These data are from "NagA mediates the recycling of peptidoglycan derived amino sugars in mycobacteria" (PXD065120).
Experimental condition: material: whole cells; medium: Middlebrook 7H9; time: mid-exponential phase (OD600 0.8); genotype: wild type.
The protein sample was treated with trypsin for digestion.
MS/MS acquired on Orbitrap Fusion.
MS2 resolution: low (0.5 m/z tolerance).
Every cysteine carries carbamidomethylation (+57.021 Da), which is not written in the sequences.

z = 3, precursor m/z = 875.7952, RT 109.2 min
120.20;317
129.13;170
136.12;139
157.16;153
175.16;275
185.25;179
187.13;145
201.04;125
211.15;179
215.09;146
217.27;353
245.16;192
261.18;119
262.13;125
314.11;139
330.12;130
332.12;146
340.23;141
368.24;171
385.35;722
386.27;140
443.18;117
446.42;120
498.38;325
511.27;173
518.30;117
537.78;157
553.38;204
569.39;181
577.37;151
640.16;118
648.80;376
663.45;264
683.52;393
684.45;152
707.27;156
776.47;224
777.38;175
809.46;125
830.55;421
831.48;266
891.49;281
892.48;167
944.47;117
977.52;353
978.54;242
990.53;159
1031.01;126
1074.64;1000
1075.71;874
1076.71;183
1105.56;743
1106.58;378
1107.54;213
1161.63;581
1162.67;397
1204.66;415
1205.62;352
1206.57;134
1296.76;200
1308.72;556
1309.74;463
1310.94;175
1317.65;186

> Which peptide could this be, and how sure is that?
KSDFGGALDVDVIFSPFFNALPIR
Estimated probability: 0.99

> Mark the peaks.
y9 (1074.64); b11 (1105.56); y3 (385.35); y10 (1161.63); y11 (1308.72); y11 isotope (1309.74); y7 (830.55); b12 (1204.66); y10 isotope (1162.67); y6 (683.52); b11 isotope (1106.58); y8 (977.52); b12 isotope (1205.62); y4 (498.38); imm(F) (120.20); b9 (891.49); y1 (175.16); y7 isotope (831.48); b7 (663.45); y8 isotope (978.54); b8 or b15^2 (776.47); b11^2 (553.38); b13 (1317.65); y5 (569.39); y3-NH3 (368.24); b9 isotope (892.48); b10 (990.53); y1-H2O (157.16); y6 isotope (684.45); b7^2 (332.12); y3 isotope (386.27); b3-NH3 (314.11); y14-H2O^2 (809.46); b9^2 (446.42); b5-NH3 (518.30)

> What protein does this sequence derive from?
Glycolipid-binding domain-containing protein (MSMEI_6164, I7FUL5), residues 109 to 132 (other genes whose proteins hold it: 1).

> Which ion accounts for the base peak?
The peak at m/z 1074.64 comes from y9, that is, the last 9 residues (PFFNALPIR), charge 1+.